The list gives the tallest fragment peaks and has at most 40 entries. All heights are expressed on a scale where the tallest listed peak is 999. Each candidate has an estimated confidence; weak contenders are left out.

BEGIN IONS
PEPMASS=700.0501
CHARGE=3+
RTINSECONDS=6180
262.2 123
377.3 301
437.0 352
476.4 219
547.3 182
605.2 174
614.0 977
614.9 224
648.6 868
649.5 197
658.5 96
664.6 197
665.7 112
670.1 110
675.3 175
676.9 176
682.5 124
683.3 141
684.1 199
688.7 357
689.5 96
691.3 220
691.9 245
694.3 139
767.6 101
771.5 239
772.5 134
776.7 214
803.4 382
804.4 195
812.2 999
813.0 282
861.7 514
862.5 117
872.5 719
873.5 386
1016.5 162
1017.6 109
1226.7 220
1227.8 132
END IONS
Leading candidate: (+229.16)-GEEILTPLNVQQAVDSR
Confidence in the match: 99%
Other possibilities: none in contention
Formula: C87[13C]4H153N24[15N]O31
Monoisotopic mass: 2097.1269 Da
Explained intensity: 75%
Bond coverage: 10 of 16
From protein: Unconventional myosin-X (MYO10, Q9HD67)
Residues: 382-398
Taxon: Homo sapiens
Observed mass: 2097.128 Da
Peak identities: y2 = 262.2; y3 = 377.3; b6^2 = 437.0; y4 = 476.4; y5 = 547.3; y11^2 = 614.0; b10^2 = 648.6; b4 = 658.5; y12^2 = 664.6; y6 = 675.3; precursor-H2O^3 = 694.3; b12-H2O^2 = 767.6; b5 = 771.5; b5 isotope = 772.5; b12^2 = 776.7; y7 = 803.4; y7 isotope = 804.4; b13^2 = 812.2; b14^2 = 861.7; b6 = 872.5; b6 isotope = 873.5; y9 = 1016.5; y9 isotope = 1017.6; y11 = 1226.7; y11 isotope = 1227.8

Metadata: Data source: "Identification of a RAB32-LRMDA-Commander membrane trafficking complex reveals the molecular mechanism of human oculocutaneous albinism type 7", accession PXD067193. Source species: Homo sapiens. The sample: material: GFP-trap pulldown from cultured cells; treatment: GFP-trap pull-down; method: TMT 10plex, high-pH fractionated, SPS-MS3, Proteome Discoverer result file. Protease used: trypsin. Peptides were fragmented with CID. The fragment scans are low resolution (about ±0.5 m/z).